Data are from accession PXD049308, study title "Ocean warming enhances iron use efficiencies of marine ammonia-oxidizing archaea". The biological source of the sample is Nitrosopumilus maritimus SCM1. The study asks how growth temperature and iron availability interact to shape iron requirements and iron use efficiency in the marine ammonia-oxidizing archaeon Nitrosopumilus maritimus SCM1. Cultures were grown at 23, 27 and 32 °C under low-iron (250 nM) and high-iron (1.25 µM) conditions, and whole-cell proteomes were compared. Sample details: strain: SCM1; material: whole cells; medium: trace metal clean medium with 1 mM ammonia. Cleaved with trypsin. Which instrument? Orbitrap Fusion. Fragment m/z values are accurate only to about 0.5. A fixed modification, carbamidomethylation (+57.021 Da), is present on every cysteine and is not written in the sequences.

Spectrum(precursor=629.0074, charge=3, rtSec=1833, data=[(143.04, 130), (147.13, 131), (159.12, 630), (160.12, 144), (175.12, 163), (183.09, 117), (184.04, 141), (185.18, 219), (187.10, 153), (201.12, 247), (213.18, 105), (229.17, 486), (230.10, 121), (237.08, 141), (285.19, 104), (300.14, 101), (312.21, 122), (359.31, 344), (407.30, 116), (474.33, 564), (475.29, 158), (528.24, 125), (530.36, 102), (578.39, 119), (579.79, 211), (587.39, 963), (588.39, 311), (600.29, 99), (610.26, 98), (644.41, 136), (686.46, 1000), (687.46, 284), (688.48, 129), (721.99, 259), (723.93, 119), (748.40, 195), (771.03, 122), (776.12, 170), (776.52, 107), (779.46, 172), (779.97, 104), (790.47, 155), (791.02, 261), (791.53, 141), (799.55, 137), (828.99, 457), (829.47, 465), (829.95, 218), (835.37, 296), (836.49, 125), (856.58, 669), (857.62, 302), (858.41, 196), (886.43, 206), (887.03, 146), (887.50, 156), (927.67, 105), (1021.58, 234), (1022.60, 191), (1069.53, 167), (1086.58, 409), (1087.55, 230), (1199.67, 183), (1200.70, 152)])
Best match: LDVDDKANSAGIVIDAIR, probability 99%
Formula: C80H137N23O29
Share of listed intensity explained: 53%
Backbone bonds with an ion: 12 of 17
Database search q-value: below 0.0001
From protein: Myo-inositol-1-phosphate synthase (Nmar_0649, A9A3B6)
Residues: 302-319
Measured neutral mass: 1884.000 Da
Order taken from the database: D5-S9, A16-I17
Peak annotations: 175.12 (y1); 201.12 (a2); 229.17 (b2); 359.31 (y3); 474.33 (y4); 475.29 (y4 M+1); 587.39 (y5); 588.39 (y5 M+1); 600.29 (b12^2 or y12^2); 686.46 (y6); 687.46 (y6 M+1); 721.99 (y14^2); 779.46 (y15^2); 790.47 (b16-18^2); 799.55 (y7); 828.99 (y16^2); 856.58 (y8); 857.62 (y8 M+1); 886.43 (y17^2); 927.67 (y9); 1086.58 (b11); 1087.55 (b11 M+1); 1199.67 (b12 or y12)